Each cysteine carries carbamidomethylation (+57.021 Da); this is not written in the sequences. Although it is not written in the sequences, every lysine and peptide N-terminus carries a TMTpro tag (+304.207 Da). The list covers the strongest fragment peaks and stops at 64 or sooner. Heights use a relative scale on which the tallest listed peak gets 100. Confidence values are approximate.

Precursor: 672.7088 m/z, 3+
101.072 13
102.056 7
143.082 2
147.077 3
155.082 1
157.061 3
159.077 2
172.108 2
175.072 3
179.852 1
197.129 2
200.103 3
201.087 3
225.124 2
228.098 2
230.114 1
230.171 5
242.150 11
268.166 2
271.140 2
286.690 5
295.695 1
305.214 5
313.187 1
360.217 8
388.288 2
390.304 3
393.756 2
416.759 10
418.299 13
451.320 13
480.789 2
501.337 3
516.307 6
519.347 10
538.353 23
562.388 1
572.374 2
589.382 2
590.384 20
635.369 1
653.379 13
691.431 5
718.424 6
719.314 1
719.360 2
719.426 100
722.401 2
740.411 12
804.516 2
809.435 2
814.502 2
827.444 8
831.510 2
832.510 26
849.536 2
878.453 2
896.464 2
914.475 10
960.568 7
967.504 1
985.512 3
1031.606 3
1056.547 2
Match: ITAELQAASSSDSK, 99%
Theoretical neutral mass: 2015.1032 Da
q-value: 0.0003
Marked peaks:
  451.320 y(1)
  538.353 y(2)
  653.379 y(3)
  740.411 y(4)
  827.444 y(5)
  914.475 y(6)
  985.512 y(7)
  1056.547 y(8)
  418.299 b(1)
  519.347 b(2)
  590.384 b(3)
  719.426 b(4)
  832.510 b(5)
  960.568 b(6)
  1031.606 b(7)
  635.369 y(3)-H2O
  722.401 y(4)-H2O
  809.435 y(5)-H2O
  896.464 y(6)-H2O
  967.504 y(7)-H2O
  501.337 b(2)-H2O
  572.374 b(3)-H2O
  814.502 b(5)-H2O
  390.304 a(1)
  562.388 a(3)
  691.431 a(4)
  804.516 a(5)
  143.082 internal-AA
  147.077 internal-SS-CO
  157.061 internal-SS-H2O
  159.077 internal-AS
  172.108 internal-QA-CO
  175.072 internal-SS
  200.103 internal-QA
  201.087 internal-AE
  230.114 internal-AAS
  242.150 internal-LQ
  271.140 internal-QAA
  313.187 internal-LQA
  101.072 imm Q
  102.056 imm E
  305.214 whole tag

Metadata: Organism of origin: Arabidopsis thaliana. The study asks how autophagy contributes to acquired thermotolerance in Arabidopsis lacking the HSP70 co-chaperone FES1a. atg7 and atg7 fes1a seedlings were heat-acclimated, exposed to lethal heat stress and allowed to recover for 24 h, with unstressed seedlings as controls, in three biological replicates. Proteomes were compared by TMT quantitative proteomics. Recorded for this sample: material: seedlings; medium: MS solid medium. The proteins had been digested by trypsin. These are HCD spectra acquired on Q Exactive HF.